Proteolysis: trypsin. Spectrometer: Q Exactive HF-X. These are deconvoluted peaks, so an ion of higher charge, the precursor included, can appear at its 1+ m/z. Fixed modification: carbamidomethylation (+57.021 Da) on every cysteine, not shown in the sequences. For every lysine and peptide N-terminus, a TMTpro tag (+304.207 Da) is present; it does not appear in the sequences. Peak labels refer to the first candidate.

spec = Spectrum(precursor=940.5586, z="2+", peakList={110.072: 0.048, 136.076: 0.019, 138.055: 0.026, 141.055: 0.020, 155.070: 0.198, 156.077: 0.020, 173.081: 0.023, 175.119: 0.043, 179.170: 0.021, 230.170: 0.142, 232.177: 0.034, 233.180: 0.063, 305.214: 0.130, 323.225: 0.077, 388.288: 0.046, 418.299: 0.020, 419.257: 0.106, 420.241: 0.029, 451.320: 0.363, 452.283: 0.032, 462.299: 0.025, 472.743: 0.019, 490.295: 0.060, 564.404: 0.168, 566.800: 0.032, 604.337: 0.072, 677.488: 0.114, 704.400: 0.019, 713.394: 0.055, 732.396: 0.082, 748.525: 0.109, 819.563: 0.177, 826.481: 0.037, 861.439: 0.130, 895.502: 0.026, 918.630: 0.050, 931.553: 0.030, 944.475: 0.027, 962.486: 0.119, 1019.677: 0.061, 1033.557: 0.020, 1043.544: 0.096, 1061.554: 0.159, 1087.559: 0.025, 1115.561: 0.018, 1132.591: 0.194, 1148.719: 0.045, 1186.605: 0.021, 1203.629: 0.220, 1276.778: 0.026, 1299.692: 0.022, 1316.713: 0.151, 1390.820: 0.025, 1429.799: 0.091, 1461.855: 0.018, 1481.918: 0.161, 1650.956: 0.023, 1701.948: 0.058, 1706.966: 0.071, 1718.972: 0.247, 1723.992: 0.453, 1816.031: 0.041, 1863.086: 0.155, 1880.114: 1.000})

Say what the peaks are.
451.32 [y1 +K], 564.40 [y2 +L], 677.49 [y3 +L], 748.53 [y4 +A], 819.56 [y5 +A], 918.63 [y6 +V], 1019.68 [y7 +T], 1148.72 [y8 +E], 1276.78 [y9 +Q], 1390.82 [y10 +N], 1461.86 [y11 +A], 419.26 [b1 +N], 490.30 [b2 +A], 604.34 [b3 +N], 732.40 [b4 +Q], 861.44 [b5 +E], 962.49 [b6 +T], 1061.55 [b7 +V], 1132.59 [b8 +A], 1203.63 [b9 +A], 1316.71 [b10 +L], 1429.80 [b11 +L], 944.48 [b6-H2O], 1043.54 [b7-H2O], 1115.56 [b8-NH3], 1186.61 [b9-NH3], 1299.69 [b10-NH3], 462.30 [a2], 704.40 [a4], 1033.56 [a7], 931.55 [precursor-H2O^2], 1880.11 [precursor], 305.21 [intact tag]

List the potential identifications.
NANQETVAALLK
Confidence: very strong

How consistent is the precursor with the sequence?
The theoretical value, m/z 940.5585, yields a relative error of +0.1 ppm.